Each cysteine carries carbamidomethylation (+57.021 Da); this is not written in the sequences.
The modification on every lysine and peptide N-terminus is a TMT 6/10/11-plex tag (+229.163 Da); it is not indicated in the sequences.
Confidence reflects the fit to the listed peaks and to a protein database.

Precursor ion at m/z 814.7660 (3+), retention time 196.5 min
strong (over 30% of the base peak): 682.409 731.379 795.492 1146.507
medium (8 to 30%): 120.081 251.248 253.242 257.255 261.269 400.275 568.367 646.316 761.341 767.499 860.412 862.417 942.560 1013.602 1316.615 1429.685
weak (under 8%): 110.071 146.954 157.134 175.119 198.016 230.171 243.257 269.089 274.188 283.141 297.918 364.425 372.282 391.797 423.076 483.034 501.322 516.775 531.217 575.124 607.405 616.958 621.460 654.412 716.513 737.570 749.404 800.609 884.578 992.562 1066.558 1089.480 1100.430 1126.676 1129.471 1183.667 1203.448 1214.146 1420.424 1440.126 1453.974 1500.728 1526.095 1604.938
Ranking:
  GLPANLFAIGIGNDVDENEVR [firm]
Molecular formula: C104[13C]4H173N28[15N]O35; Backbone bonds with an ion: 14 of 20; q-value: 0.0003; Protein: VWFA domain-containing protein (MGAL_10B019110, A0A8B6EJR9); Protein positions: 174-194
Fragment matches: immonium F = 120.081, y1 = 175.119, cleaved tag = 230.171, y2 = 274.188, int(PAN) = 283.141, a2 = 372.282, b2 = 400.275, b4 = 568.367, y5 = 646.316, a5 = 654.412, b5 = 682.409, y6 = 761.341, a6 = 767.499, b6 = 795.492, y7 = 860.412, b7 = 942.560, b8 = 1013.602, y9 = 1089.480, b9 = 1126.676, y10-17 = 1129.471, y10 = 1146.507, y12 = 1316.615, y13 = 1429.685, y14 = 1500.728

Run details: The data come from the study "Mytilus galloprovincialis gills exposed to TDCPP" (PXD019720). The biological material was derived from Mytilus galloprovincialis. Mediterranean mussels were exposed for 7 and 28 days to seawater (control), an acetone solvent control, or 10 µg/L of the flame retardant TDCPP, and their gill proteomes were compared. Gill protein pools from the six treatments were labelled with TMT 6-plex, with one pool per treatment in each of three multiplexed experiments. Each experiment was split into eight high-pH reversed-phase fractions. Conditions of this sample: run type: fraction series; material: gills; mixed conditions: control, solvent control (acetone) and TDCPP 10 µg/L at 7 and 28 days; extract: high pH reversed-phase peptide fraction; fraction: fraction 5. The peptides result from digestion with trypsin. The instrument in this experiment was LTQ Orbitrap Elite.